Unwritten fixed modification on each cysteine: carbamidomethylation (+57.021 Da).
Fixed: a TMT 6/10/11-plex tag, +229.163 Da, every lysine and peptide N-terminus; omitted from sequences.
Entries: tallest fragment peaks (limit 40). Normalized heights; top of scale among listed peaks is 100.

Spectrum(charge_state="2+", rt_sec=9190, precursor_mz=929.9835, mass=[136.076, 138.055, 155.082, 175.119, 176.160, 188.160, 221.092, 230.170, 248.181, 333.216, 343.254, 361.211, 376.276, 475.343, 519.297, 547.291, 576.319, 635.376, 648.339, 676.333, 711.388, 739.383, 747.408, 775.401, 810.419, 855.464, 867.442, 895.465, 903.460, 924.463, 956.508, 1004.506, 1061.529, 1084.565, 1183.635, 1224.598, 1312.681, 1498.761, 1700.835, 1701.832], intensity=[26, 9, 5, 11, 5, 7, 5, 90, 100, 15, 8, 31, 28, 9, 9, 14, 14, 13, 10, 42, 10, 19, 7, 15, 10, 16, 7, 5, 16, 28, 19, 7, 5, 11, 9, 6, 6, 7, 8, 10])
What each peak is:
ion	m/z
tag ion	230.170
b3	676.333
b1	361.211
y1	376.276
imm Y	136.076
y6	956.508
y5	855.464
b5	903.460
a1	333.216
b4	775.401
b2	547.291
y3	635.376
y7	1084.565
a3	648.339
y2	475.343
a2	519.297
y8	1183.635
y10	1498.761
a4	747.408
b6	1004.506
b8	1224.598
y9	1312.681
int(GY)	221.092
b7	1061.529
Rank 1: MWEVQTGYCVK (99%)
Chemical formula: C78[13C]8H133N17[15N]2O22S2
Monoisotopic mass: 1857.9523 Da
Precursor mass error: +0.1 ppm
Share of listed intensity explained: 62%
Backbone bonds with an ion: 10 of 10
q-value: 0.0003
Source protein: Platelet-activating factor acetylhydrolase IB subunit beta (PAFAH1B1, P43034)
Measured neutral mass: 1857.952 Da
Residues whose order the peaks leave open: none

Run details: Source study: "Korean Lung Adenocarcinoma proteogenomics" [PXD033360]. The sample was sourced from Homo sapiens. Conditions of this sample: material: lung tissue; clinical group: never-smoker lung adenocarcinoma without EGFR or ALK alteration; extract: tryptic peptides, high-pH reversed-phase fraction, global proteome; fraction: 12. The digest was prepared with trypsin. These are HCD spectra acquired on Q Exactive.